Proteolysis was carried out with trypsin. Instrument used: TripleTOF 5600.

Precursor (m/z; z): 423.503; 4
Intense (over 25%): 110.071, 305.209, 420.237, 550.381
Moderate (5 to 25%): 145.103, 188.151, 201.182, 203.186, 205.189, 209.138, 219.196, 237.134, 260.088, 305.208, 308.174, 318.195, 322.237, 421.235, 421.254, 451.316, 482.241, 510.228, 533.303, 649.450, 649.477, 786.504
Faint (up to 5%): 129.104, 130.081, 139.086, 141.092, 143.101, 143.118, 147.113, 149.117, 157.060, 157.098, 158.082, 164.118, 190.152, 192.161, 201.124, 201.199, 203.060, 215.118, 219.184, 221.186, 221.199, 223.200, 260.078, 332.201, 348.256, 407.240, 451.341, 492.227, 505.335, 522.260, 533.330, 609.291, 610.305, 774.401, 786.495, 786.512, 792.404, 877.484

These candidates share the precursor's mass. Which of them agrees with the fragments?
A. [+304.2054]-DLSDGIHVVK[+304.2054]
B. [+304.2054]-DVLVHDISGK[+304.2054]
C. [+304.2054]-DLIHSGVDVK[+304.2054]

A; [+304.2054]-DLSDGIHVVK[+304.2054].

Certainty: 0.99
Assignments: {"y1": 451.316, "y2": 550.381, "y3": 649.450, "y4": 786.512, "b1": 420.237, "b2": 533.330, "b5": 792.404, "b5-H2O": 774.401, "a2": 505.335, "int LS": 201.124, "int HV-CO": 209.138, "int HV": 237.134, "int SDG": 260.088, "int GIHV": 407.240, "imm(H)": 110.071, "cleaved tag": 305.209}